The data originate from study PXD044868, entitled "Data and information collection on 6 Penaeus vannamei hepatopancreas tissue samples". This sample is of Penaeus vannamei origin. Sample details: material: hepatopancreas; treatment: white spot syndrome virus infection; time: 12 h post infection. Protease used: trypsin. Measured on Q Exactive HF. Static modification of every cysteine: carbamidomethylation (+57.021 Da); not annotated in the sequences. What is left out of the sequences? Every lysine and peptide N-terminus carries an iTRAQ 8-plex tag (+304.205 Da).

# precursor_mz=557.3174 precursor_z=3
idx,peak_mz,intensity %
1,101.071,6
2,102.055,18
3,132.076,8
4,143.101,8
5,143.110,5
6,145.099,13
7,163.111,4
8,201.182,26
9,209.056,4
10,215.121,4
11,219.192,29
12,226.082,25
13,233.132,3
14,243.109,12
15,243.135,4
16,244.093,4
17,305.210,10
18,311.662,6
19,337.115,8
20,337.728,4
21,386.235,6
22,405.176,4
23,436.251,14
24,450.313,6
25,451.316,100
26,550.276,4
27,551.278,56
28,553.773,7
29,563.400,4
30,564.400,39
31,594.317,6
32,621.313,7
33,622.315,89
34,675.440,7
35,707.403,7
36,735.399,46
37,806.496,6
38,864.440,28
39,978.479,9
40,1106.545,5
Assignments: y1 +K = 451.32 | y2 +L = 564.40 | y4 +NQ = 806.50 | b1 +M = 436.25 | b2 +D = 551.28 | b3 +A = 622.32 | b4 +L = 735.40 | b5 +E = 864.44 | b6 +N = 978.48 | b7 +Q = 1106.55 | a3 = 594.32 | a4 = 707.40 | internal EN-H2O = 226.08 | internal NQ = 243.11 | internal LE = 243.14 | internal EN = 244.09 | immonium Q = 101.07 | immonium E = 102.06 | intact tag = 305.21
Putative IDs:
* MDALENQLK | 99%
Modified residues: only the fixed ones
Mass error: -1.6 ppm
Intensity explained: 74%
Bond coverage: 8 of 8
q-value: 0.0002
Residues whose order the peaks leave open: none